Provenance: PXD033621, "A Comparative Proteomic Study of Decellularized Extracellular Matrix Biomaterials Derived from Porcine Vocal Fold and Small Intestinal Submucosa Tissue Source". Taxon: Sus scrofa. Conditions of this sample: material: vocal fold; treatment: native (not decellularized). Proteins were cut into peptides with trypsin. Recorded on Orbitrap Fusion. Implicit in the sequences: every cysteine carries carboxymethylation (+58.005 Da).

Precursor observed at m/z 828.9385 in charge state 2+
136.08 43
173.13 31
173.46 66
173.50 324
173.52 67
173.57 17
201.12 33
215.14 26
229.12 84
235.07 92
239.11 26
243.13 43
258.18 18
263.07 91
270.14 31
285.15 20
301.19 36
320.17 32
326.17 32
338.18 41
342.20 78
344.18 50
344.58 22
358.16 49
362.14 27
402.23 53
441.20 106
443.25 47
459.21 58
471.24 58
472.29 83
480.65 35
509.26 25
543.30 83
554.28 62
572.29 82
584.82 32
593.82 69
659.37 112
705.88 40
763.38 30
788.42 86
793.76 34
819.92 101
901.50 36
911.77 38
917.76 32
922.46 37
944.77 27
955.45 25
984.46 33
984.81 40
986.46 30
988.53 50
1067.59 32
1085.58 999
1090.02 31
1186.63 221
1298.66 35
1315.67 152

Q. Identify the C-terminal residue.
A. K = lysine.

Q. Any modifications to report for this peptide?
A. No, there is none to report.

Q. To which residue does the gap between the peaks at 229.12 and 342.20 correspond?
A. The spacing of 113.08 matches leucine or isoleucine (L/I), whose residue mass is 113.08.

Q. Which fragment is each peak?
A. 201.12 (a2), 215.14 (int IE-CO), 229.12 (b2), 243.13 (int IE), 301.19 (y3), 326.17 (int IET-H2O), 342.20 (b3), 344.18 (int IET), 358.16 (int DIE), 402.23 (y4), 443.25 (a4), 459.21 (int DIET), 471.24 (b4), 543.30 (y11++), 554.28 (b5-H2O), 572.29 (b5), 593.82 (y12++), 659.37 (y7), 705.88 (y14-H2O++), 763.38 (y15-H2O++), 788.42 (y8), 901.50 (y9), 988.53 (y10), 1085.58 (y11), 1186.63 (y12), 1298.66 (y13-NH3), 1315.67 (y13)

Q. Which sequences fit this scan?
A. LDIETPSLEGTVTGPK
ID confidence: secure, 99%
Other candidates: none close